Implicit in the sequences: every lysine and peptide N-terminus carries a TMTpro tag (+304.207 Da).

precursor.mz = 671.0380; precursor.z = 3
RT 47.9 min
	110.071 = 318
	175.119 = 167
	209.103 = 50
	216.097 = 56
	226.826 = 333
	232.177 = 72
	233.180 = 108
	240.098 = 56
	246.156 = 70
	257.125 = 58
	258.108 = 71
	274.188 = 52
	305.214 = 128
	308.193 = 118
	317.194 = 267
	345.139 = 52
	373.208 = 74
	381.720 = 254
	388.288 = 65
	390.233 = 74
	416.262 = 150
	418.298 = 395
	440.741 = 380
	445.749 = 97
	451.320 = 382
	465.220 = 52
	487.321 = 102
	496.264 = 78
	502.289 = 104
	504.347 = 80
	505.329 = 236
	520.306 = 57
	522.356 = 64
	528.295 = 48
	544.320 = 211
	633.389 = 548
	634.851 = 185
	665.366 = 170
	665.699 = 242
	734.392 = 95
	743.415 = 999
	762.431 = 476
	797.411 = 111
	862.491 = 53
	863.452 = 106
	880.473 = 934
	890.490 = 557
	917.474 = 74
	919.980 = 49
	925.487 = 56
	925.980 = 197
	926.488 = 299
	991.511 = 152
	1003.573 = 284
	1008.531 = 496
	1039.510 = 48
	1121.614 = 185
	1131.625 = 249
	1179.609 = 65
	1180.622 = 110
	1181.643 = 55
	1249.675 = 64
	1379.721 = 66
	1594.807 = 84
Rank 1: LSQEQLQHAQQVAAR (secure)
Mods: only the fixed ones
Bond coverage: 13 of 14
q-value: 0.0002
Order not shown by the fragments: A9-Q10
Interpreted peaks: {"175.119": "y1 +R", "246.156": "y2 +A", "317.194": "y3 +A", "416.262": "y4 +V", "544.320": "y5 +Q", "743.415": "y7 +AQ", "880.473": "y8 +H", "440.741": "y8^2+", "1008.531": "y9 +Q", "1121.614": "y10 +L", "1249.675": "y11 +Q", "797.411": "y14^2+ +SQE", "418.298": "b1 +L", "505.329": "b2 +S", "633.389": "b3 +Q", "762.431": "b4 +E", "890.490": "b5 +Q", "1003.573": "b6 +L", "1131.625": "b7 +Q", "634.851": "b8^2+ +H", "734.392": "b10^2+ +AQ", "863.452": "y8-NH3", "991.511": "y9-NH3", "487.321": "b2-H2O", "862.491": "a5", "665.366": "precursor-NH3^3+", "209.103": "internal HA", "216.097": "internal SQ", "240.098": "internal QE-H2O", "257.125": "internal QQ", "258.108": "internal QE", "345.139": "internal SQE", "465.220": "internal QHAQ", "110.071": "H immonium", "305.214": "intact tag", "665.699": "precursor-NH3^3+ iso1"}

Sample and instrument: Cleavage enzyme: trypsin. The data come from Orbitrap Fusion Lumos.